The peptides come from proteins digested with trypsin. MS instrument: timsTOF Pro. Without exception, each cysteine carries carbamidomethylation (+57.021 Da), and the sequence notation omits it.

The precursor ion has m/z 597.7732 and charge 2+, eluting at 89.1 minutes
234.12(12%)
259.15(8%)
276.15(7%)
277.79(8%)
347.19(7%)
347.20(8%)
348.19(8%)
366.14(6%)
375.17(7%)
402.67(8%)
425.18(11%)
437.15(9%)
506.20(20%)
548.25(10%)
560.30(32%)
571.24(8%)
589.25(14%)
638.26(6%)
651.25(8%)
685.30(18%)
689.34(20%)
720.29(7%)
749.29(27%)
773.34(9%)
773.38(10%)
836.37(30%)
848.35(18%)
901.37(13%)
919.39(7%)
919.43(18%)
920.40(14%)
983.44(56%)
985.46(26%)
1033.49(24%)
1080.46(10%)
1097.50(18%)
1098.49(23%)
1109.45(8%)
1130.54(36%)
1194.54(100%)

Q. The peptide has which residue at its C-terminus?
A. The residue is lysine (K).

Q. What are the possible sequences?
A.
- PNFM[Oxidation]ENVAEK (secure)

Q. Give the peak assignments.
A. parent = 1194.54 | y8 = 983.44 | y5 = 560.30 | y7 = 836.37 | b6 = 749.29 | y9-CH4SO = 1033.49 | y6 = 689.34 | b4 = 506.20 | b7 = 848.35 | y9 = 1097.50 | parent-NH3^2 = 589.25 | b8-H2O = 901.37 | y9-NH3 = 1080.46 | y3 = 347.20 | b8 = 919.39 | y2 = 276.15

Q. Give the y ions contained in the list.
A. y2, y3, y5, y6, y7, y8 and y9.

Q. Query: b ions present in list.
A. b4, b6, b7 and b8.

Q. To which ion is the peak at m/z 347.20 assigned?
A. m/z 347.20 represents y3, namely the last 3 residues (AEK), charge 1+.

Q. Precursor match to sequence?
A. The calculated m/z equals 597.7766; accordingly, the error equals -5.7 ppm.